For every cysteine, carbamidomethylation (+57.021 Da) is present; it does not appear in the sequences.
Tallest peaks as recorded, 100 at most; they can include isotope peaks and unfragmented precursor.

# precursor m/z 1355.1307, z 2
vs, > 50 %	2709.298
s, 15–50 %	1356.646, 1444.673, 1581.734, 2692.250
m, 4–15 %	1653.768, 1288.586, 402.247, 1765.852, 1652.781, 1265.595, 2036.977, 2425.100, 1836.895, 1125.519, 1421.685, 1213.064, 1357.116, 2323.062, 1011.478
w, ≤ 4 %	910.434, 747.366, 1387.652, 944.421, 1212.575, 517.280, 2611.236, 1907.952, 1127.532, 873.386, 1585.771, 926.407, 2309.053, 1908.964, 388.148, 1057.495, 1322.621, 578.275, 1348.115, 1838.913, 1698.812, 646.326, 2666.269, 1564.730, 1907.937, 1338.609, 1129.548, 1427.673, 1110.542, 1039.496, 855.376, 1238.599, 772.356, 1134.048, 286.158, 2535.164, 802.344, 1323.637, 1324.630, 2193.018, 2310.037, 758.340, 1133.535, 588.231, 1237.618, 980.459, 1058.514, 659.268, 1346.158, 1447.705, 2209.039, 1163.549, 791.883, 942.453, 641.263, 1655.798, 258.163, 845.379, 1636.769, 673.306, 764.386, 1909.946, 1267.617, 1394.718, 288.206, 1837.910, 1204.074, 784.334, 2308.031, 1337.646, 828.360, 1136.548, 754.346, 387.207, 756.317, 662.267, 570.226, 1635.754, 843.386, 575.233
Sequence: VWTGGGDEAALAHGVYNTYTEDNLR (secure, 99%)
Modified residues: none
Calculated mass: 2708.2467 Da
Error: +0.1 ppm
Share of listed intensity explained: 47%
Bond coverage: 22 of 24
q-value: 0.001
Marked peaks: y(12)+ 1444.673; y(13)+ 1581.734; y(10)+ 1288.586; y(3)+ 402.247; y(15)+ 1765.852; y(14)+ 1652.781; b(13)+ 1265.595; y(18)+ 2036.977; y(16)+ 1836.895; y(9)+ 1125.519; b(15)+ 1421.685; y(22)+ 2323.062; y(8)+ 1011.478; y(7)+ 910.434; y(6)+ 747.366; y(11)+ 1387.652; b(10)+ 944.421; y(23)++ 1212.575; y(4)+ 517.280; b(9)+ 873.386; b(10)-H2O+ 926.407; b(22)+ iso1 2309.053; b(11)+ 1057.495; b(14)+ 1322.621; y(16)+ iso2 1838.913; b(17)+ 1698.812; y(5)+ 646.326; y(13)-NH3+ 1564.730; y(17)+ 1907.937; y(12)-NH3+ 1427.673; b(12)-H2O+ 1110.542; b(11)-H2O+ 1039.496; b(9)-H2O+ 855.376; b(2)+ 286.158; b(24)+ 2535.164; b(8)+ 802.344; b(21)+ 2193.018; b(22)+ iso2 2310.037; y(21)++ 1133.535; prec-H2O++ 1346.158; y(20)+ 2209.039; a(2)+ 258.163; a(9)+ 845.379; y(14)-NH3+ iso1 1636.769; b(7)+ 673.306; y(2)+ 288.206; y(16)+ iso1 1837.910; y(23)-NH3++ 1204.074; b(8)-H2O+ 784.334; b(22)+ 2308.031; b(3)+ 387.207; y(14)-NH3+ 1635.754

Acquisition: The specimen is from Enterobacter cloacae. Digestion: trypsin. Spectrometer: Q Exactive Plus. Charge deconvolution was applied to those fragments whose charge was readable.